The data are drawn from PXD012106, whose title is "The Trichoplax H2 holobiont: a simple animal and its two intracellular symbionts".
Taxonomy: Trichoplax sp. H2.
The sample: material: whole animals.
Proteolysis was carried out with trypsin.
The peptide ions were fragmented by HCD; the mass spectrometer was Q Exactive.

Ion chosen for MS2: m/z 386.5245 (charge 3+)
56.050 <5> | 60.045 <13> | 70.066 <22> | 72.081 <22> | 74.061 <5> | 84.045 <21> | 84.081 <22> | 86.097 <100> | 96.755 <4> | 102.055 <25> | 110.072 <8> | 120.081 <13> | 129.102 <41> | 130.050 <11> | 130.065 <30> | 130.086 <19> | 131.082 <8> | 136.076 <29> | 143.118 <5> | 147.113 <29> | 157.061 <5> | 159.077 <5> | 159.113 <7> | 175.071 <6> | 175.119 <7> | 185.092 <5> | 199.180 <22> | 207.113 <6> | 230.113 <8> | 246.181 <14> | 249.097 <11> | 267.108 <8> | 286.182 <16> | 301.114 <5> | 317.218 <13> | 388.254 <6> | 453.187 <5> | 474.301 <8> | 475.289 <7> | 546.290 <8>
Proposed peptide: EHWTESAAVK
P(correct): 99%
Next best: none
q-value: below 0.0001
From protein: Eukaryotic translation initiation factor 3 subunit B (TRIADDRAFT_21889, B3RPX9)
Residues whose order the peaks leave open: E1-H2, T4-E5
Peak assignments: 60.045 -> imm S, 72.081 -> imm V, 74.061 -> y1++, 84.045 -> imm E-H2O, 84.081 -> imm K-NH3, 102.055 -> a1, 110.072 -> imm H, 129.102 -> y1-H2O, 130.086 -> y1-NH3, 147.113 -> y1, 159.113 -> y3++, 230.113 -> internal SAA, 246.181 -> y2, 249.097 -> b2-H2O, 267.108 -> b2, 317.218 -> y3, 388.254 -> y4, 453.187 -> b3, 475.289 -> y5